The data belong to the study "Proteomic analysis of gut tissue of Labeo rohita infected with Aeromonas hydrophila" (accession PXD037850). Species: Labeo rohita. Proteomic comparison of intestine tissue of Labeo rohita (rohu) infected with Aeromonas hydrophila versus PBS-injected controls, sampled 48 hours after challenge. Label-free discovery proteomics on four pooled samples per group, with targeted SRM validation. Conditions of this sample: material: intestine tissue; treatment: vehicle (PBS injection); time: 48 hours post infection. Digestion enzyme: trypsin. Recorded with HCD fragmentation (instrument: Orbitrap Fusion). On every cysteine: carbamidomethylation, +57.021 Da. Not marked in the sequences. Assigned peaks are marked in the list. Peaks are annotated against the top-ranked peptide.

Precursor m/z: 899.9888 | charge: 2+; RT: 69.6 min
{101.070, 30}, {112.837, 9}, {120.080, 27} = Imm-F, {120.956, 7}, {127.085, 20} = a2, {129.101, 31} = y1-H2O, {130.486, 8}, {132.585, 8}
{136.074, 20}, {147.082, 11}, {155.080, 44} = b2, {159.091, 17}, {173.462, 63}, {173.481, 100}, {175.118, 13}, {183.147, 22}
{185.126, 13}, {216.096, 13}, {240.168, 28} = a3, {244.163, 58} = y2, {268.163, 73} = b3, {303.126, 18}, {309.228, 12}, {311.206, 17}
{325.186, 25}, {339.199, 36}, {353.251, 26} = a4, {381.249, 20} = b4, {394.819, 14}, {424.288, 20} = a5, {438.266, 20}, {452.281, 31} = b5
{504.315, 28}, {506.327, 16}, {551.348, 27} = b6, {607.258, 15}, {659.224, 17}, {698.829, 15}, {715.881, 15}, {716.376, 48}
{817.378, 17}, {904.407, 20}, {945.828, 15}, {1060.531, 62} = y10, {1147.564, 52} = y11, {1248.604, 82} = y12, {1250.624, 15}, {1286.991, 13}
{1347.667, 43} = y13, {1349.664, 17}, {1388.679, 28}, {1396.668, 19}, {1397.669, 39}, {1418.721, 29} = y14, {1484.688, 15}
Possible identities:
* GPIIAVTSPNNSFSAVPK	fairly high
Molecular formula: C81H131N21O25
Matched intensity: 45%
Backbone bonds with an ion: 8 of 17
Species: Labeo rohita
Measured neutral mass: 1797.963 Da
Stretches of unproven order: G1-P2, P9-V16, P17-K18